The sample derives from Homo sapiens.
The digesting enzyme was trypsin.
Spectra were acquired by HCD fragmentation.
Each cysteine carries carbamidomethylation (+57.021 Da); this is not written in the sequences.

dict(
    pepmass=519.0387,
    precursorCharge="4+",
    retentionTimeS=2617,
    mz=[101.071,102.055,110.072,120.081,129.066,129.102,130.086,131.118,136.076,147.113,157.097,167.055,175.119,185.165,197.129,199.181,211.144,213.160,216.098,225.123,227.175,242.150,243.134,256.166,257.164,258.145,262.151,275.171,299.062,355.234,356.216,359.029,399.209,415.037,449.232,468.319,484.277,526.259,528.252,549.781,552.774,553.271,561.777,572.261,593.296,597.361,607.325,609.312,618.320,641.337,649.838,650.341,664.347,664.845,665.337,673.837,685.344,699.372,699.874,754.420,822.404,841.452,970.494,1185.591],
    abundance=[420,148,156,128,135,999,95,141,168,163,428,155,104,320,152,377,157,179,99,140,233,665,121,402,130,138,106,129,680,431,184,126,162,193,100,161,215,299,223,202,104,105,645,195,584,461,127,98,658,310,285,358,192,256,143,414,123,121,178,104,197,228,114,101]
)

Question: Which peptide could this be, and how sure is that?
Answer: IQLLELQLATQHICHQK
Assignment confidence: 99%

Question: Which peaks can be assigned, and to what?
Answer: immonium Q 101.071, immonium E 102.055, immonium H 110.072, y1-H2O 129.102, y1-NH3 130.086, y1 147.113, b2-NH3 225.123, b2 242.150, y2-NH3 258.145, y2 275.171, b3 355.234, LLE internal 356.216, b4 468.319, QLLE internal 484.277, y8(2+) 526.259, y9-H2O(2+) 552.774, y9-H2O(2+) M+1 553.271, y9(2+) 561.777, y4 572.261, b5 597.361, y10-H2O(2+) 609.312, y10(2+) 618.320, y11-NH3(2+) 673.837, y5 685.344, y6 822.404

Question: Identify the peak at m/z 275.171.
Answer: Ion y2 is the peak at m/z 275.171: the last 2 residues (QK), charge 1+.

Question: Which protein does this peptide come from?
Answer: Serine-rich coiled-coil domain-containing protein 2 (CCSER2, Q9H7U1), residues 738 to 754.